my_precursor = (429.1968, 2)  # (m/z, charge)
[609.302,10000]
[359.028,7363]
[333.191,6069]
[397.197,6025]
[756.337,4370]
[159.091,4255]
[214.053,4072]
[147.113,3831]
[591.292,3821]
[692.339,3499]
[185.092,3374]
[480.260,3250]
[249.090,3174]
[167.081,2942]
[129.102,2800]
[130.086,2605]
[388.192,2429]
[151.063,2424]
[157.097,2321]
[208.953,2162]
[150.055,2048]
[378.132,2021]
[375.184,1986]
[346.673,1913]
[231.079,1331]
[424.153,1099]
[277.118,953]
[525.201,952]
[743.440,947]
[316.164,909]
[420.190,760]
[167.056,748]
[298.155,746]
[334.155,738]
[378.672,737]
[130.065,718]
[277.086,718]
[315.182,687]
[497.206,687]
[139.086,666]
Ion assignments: 129.102 is y1-H2O+ | 130.086 is y1-NH3+ | 147.113 is y1+ | 159.091 is immonium W | 185.092 is b2-CH4SO+ | 231.079 is b2-H2O+ | 249.090 is b2+ | 277.086 is int(M(+15.99)E) | 277.118 is int(EF) | 315.182 is y2-H2O+ | 316.164 is y2-NH3+ | 333.191 is y2+ | 334.155 is int(FW) | 346.673 is y5-CH4SO++ | 378.132 is b3+ | 378.672 is y5++ | 397.197 is precursor-CH4SO++ | 420.190 is precursor-H2O++ | 424.153 is int(M(+15.99)EF) | 480.260 is y3+ | 497.206 is a4+ | 525.201 is b4+ | 591.292 is y4-H2O+ | 609.302 is y4+ | 692.339 is y5-CH4SO+ | 756.337 is y5+
Shortlist:
* TM(+15.99)EFWK - very high
PTMs: oxidation on M2
Elemental formula: C40H56N8O11S
Calculated mass: 856.3789 Da
Cleavages seen: 5 of 5
Protein: Transmembrane gamma-carboxyglutamic acid protein 3 (PRRG3, Q9BZD7)
Residues: 56-61
Organism: Homo sapiens

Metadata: Species: Homo sapiens. The digest was prepared with trypsin. MS2 fragmentation method: HCD.